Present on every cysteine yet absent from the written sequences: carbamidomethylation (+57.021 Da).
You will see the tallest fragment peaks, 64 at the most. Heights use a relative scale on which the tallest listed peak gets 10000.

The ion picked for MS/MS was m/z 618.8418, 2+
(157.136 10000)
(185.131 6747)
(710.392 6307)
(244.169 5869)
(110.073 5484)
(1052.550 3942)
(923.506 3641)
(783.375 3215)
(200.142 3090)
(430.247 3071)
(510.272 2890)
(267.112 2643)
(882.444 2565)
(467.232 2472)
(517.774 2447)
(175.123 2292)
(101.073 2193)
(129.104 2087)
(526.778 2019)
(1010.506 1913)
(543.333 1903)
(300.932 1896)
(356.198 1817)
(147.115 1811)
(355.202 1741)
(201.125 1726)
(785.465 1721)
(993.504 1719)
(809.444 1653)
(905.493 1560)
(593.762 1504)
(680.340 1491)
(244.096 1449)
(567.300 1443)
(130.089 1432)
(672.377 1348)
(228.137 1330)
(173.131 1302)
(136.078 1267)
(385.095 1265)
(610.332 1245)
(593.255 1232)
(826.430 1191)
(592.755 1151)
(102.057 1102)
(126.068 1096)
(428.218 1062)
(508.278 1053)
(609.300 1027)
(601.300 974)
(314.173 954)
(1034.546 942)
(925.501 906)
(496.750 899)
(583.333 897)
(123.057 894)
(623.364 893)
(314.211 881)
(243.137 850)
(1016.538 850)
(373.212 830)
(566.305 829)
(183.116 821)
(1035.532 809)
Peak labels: 102.06 [immonium E], 110.07 [immonium H], 129.10 [y1-18], 130.09 [y1-17], 147.12 [y1], 157.14 [a2], 173.13 [int SI-28], 183.12 [int SI-18], 185.13 [b2], 201.13 [int SI], 243.14 [int LE], 244.10 [int EN], 244.17 [y2], 267.11 [int HE], 314.17 [b3], 355.20 [y3-18], 373.21 [y3], 428.22 [b4], 467.23 [int SIHE], 510.27 [y4], 517.77 [y9-18(2+)], 526.78 [y9(2+)], 610.33 [prec-17(2+)], 623.36 [y5], 710.39 [y6], 905.49 [y8-18], 923.51 [y8], 993.50 [b9], 1034.55 [y9-18], 1035.53 [y9-17], 1052.55 [y9]
Proposed sequence: ALENVSIHEPK
Reliability: high
PTMs: none | Formula: C54H89N15O18 | Explained intensity: 61% | Bond coverage: 9 of 10 | Source protein: Malonyl CoA-acyl carrier protein transacylase (fabD, A0AAW9K019) | Residues whose order the peaks leave open: A1-L2
Probably co-isolated: NLQVSEGTAYR (2+, m/z 619.32): 175.12 [y1], 228.14 [b2], 356.20 [b3], 783.38 [y7], 882.44 [y8], 1010.51 [y9]

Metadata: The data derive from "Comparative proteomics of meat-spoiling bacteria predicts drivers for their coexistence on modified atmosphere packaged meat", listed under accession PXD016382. Sample details: material: bacterial cells; medium: meat simulation medium; time: exponential growth phase. Peptides were generated by digestion with trypsin. Setup: Q Exactive HF-X, HCD.